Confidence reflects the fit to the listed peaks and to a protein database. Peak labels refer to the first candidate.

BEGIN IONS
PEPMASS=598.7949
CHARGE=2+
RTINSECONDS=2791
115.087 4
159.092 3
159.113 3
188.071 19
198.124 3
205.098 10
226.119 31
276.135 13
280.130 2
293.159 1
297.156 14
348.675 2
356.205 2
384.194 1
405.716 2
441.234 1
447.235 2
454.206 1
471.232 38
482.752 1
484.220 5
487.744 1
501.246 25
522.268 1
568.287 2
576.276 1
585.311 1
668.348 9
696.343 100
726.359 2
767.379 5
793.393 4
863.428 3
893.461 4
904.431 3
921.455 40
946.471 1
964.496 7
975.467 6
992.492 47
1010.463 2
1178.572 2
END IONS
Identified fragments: 205.10 is y_1, 276.14 is y_2, 501.25 is y_4, 726.36 is y_6, 356.21 is b_3, 471.23 is b_4, 568.29 is b_5, 696.34 is b_6, 348.68 is b_6^2, 793.39 is b_7, 921.46 is b_8, 992.49 is b_9, 484.22 is y_4-NH3, 454.21 is b_4-NH3, 904.43 is b_8-NH3, 975.47 is b_9-NH3, 487.74 is b_9-H2O^2, 668.35 is a_6, 893.46 is a_8, 964.50 is a_9, 198.12 is int. PQ-CO, 226.12 is int. PQ, 297.16 is int. PQA, 522.27 is int. PQPQA, 159.09 is imm. W
Candidates:
#1 RQADPQPQAW (prob. 99%)
Elemental formula: C52H77N17O16 | Explained intensity: 87% | Cleavages seen: 7 of 9 | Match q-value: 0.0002 | Protein's organism: Homo sapiens | Precursor neutral mass: 1195.575 Da | Order not fixed by the main ion series: R1-A3
Probably co-isolated: SVM(+15.99)STVEWNK, charge 2, m/z 598.79; its peaks: 447.24 is y_3, 576.28 is y_4, 863.43 is y_7, 1010.46 is y_8

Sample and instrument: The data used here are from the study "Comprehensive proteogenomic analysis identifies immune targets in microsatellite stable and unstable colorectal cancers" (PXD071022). Sample origin: Homo sapiens. Sample conditions: material: primary tumor tissue (colon); clinical group: gastrointestinal stromal tumor; extract: HLA class I peptides (W6/32 immunoprecipitation). Was there a digestion step? No, the peptides were measured without protease treatment. The instrument in this experiment was Orbitrap Ascend.